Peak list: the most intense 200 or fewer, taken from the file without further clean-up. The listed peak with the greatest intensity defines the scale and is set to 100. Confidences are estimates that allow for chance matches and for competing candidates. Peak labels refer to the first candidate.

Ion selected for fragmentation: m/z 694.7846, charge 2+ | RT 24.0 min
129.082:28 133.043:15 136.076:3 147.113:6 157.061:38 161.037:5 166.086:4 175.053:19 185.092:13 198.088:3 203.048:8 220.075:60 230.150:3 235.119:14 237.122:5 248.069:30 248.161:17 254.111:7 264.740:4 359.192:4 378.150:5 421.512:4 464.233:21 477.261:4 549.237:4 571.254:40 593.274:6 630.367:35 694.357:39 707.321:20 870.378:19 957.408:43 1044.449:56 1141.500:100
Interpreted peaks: 147.113 = y1, 248.161 = y2, 464.233 = y4, 593.274 = y5, 707.321 = y6, 870.378 = y7, 957.408 = y8, 1044.449 = y9, 1141.500 = y10, 571.254 = y10++, 248.069 = b2, 230.150 = y2-H2O, 359.192 = y3-H2O, 133.043 = a1, 220.075 = a2, 185.092 = int. SP, 136.076 = imm(Y)
Matches:
- C(+57.02)SPSSYNESETK, probability 99%
Mods: carbamidomethylation on C1
Molecular formula: C55H85N15O25S
Calculated mass: 1387.5562 Da
Bond coverage: 9 of 11
Protein's organism: Mus musculus
Neutral mass: 1387.555 Da
Specificity: one end was not made by the enzyme

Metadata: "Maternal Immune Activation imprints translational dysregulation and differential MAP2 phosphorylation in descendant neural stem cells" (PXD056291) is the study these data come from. This one is from Mus musculus. Enzymatic digestion was performed using trypsin. Spectra were acquired on Q Exactive.